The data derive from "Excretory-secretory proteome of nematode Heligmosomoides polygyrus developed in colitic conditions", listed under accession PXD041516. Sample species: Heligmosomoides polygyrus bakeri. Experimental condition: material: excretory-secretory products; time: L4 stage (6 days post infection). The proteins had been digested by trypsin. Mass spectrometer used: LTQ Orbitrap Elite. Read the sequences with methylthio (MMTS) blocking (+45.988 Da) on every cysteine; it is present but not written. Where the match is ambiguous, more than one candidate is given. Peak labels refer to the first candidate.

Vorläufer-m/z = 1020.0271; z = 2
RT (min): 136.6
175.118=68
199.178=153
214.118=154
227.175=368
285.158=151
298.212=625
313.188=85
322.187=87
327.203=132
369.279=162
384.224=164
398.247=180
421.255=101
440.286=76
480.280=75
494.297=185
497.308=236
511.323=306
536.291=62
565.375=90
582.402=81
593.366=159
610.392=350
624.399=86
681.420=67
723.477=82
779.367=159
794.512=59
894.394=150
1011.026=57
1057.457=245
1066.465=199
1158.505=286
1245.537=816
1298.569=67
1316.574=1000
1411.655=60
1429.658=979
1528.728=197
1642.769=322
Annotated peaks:
- y1 +R, 175.118
- y2 +F, 322.187
- y3 +V, 421.255
- y6 +NED, 779.367
- y7 +D, 894.394
- y8 +Y, 1057.457
- y9 +T, 1158.505
- y10 +S, 1245.537
- y11 +A, 1316.574
- y12 +L, 1429.658
- y13 +V, 1528.728
- y14 +N, 1642.769
- b2 +LL, 227.175
- b3 +A, 298.212
- b5 +VN, 511.323
- b6 +V, 610.392
- b7 +L, 723.477
- b8 +A, 794.512
- y11-H2O, 1298.569
- y12-H2O, 1411.655
- b5-NH3, 494.297
- b6-NH3, 593.366
- a2, 199.178
- p-H2O^2, 1011.026
- VN internal, 214.118
- VNV internal, 313.188
- NVL internal, 327.203
- AVNV internal, 384.224
Putative peptide: LLAVNVLASTYDNEDVFR
Reliability: almost certain, 99%
Precursor error: +1.2 ppm
Matched intensity: 84%
Protein match: GLOBIN domain-containing protein (HPBE_LOCUS7986, A0A183FL83)
Residues: 62-79
Precursor neutral mass: 2038.040 Da